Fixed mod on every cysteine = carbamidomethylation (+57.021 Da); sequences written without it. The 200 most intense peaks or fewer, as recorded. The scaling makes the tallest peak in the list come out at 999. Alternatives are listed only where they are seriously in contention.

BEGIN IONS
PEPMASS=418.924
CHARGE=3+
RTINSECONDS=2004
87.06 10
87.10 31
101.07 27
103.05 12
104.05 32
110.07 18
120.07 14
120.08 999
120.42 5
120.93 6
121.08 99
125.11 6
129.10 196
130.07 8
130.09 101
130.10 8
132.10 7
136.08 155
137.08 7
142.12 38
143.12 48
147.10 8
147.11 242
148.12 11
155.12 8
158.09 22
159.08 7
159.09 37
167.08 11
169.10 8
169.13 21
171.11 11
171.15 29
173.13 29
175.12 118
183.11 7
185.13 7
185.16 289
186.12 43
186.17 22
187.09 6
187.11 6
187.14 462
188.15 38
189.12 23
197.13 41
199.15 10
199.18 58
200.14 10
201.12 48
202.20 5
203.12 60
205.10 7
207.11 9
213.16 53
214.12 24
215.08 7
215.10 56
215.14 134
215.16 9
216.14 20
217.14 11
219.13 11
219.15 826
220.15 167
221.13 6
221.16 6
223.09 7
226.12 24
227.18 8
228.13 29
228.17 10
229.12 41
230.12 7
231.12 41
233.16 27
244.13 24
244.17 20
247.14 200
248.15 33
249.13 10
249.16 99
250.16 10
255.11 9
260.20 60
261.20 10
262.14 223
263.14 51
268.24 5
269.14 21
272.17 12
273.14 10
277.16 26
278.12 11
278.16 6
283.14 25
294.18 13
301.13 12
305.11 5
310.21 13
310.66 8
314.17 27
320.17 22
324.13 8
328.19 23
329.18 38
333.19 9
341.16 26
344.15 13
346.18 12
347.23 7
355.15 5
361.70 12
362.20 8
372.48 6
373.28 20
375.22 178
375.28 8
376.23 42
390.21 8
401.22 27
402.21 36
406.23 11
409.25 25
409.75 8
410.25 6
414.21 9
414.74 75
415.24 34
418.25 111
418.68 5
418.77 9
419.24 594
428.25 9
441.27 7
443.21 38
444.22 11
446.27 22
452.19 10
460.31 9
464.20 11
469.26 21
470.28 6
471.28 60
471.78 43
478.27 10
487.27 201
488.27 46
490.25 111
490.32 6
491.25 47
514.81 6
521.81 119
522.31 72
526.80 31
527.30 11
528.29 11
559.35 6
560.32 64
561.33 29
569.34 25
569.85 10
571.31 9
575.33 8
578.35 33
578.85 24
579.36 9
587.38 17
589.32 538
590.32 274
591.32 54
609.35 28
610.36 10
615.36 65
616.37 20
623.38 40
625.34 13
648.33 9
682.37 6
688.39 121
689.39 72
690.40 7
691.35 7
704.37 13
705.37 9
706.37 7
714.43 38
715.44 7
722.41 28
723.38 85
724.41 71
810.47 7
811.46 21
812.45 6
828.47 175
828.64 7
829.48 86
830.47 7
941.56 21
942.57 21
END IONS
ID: VLTINVKPGWK (confidence 0.99)
Elemental formula: C60H99N15O14
Theoretical neutral mass: 1253.7496 Da
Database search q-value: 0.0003
Protein: J domain-containing protein (PSYICH_LOCUS4410, A0A9P0CR77)
Precursor neutral mass: 1253.750 Da
What each peak is: 147.11 is y1 +K | 333.19 is y2 +W | 390.21 is y3 +G | 487.27 is y4 +P | 615.36 is y5 +K | 714.43 is y6 +V | 828.47 is y7 +N | 414.74 is y7^2 | 941.56 is y8 +I | 471.28 is y8^2 | 521.81 is y9^2 +T | 578.35 is y10^2 +L | 213.16 is b2 +VL | 129.10 is y1-H2O | 130.09 is y1-NH3 | 469.26 is y4-H2O | 406.23 is y7-NH3^2 | 569.34 is y10-H2O^2 | 623.38 is b6-NH3 | 185.16 is a2 | 329.18 is internal-TIN | 341.16 is internal-PGW | 428.25 is internal-TINV | 87.06 is imm N | 159.09 is imm W | 130.10 is y1-H2O iso1 | 148.12 is y1 iso1 | 186.17 is a2 iso1 | 415.24 is y7^2 iso1 | 471.78 is y8^2 iso1 | 488.27 is y4 iso1 | 522.31 is y9^2 iso1 | 569.85 is y10-H2O^2 iso1 | 578.85 is y10^2 iso1 | 579.36 is y10^2 iso2 | 715.44 is y6 iso1 | 829.48 is y7 iso1 | 830.47 is y7 iso2 | 942.57 is y8 iso1
Another precursor seems to contribute: FVVDIDK (2+, m/z 418.23): 247.14 is b2 | 262.14 is y2 | 375.22 is y3 | 490.25 is y4 | 589.32 is y5 | 688.39 is y6

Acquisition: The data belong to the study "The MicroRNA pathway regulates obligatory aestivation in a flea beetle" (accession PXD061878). Organism(s): Psylliodes chrysocephalus. Enzyme used for proteolysis: trypsin. Mass spectrometer: Q Exactive. Fragmentation method: HCD.